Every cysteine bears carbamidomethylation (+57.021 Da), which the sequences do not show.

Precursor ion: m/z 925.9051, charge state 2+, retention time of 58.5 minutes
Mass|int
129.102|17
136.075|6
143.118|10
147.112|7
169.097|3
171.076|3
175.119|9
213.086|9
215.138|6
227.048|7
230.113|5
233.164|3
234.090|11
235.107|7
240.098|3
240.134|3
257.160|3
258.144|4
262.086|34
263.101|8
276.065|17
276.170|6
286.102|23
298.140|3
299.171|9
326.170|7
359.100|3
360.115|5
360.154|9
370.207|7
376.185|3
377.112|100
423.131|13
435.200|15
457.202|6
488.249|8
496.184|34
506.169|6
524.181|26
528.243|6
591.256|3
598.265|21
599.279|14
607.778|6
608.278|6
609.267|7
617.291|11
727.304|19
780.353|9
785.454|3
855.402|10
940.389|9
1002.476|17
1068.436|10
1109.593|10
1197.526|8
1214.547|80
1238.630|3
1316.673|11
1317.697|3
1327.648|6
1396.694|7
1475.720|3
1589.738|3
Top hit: TCDFLPDFKEYCQK, 0.99
Formula: C82H119N19O26S2
Precursor mass error: -3.2 ppm
Share of listed intensity explained: 74%
Bond coverage: 10 of 13
Organism: Homo sapiens
Measured neutral mass: 1849.796 Da
Residues the ladder does not order: T1-C2, P6-D7, C12-Q13
What each peak is: {"y1-H2O": 129.102, "Y immonium": 136.075, "y1": 147.112, "internal-PD": 213.086, "a2": 234.090, "internal-DF-CO": 235.107, "y2-H2O": 257.160, "y2-NH3": 258.144, "b2": 262.086, "internal-DF": 263.101, "internal-CD": 276.065, "internal-FK": 276.170, "internal-LPD": 326.170, "b3-H2O": 359.100, "internal-PDF": 360.154, "internal-DFL": 376.185, "b3": 377.112, "internal-CDF": 423.131, "y3": 435.200, "internal-PDFK": 488.249, "a4": 496.184, "b4-H2O": 506.169, "b4": 524.181, "y4": 598.265, "y9 2+": 607.778, "y9 2+ 13C": 608.278, "internal-PDFKE": 617.291, "y5": 727.304, "internal-PDFKEY": 780.353, "y6": 855.402, "y7": 1002.476, "y9-NH3": 1197.526, "y9": 1214.547, "y10": 1327.648, "y12": 1589.738}

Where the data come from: The sample analysed here came from Homo sapiens. Proteomic study of a single rheumatoid arthritis patient with inadequate response to DMARDs, sampled before and after 4 months of IL6 receptor inhibition with tocilizumab. Five leukocyte populations (CD14, CD4, CD8, CD19, CD56) were isolated by positive enrichment and profiled, with three replicate runs per population and time point. Experimental condition: clinical group: rheumatoid arthritis; material: CD14+ monocytes; treatment: tocilizumab; time: 4 months; method: LC-MS/MS Q Exactive. Peptides were generated by digestion with trypsin. Note that fragmentation was by HCD.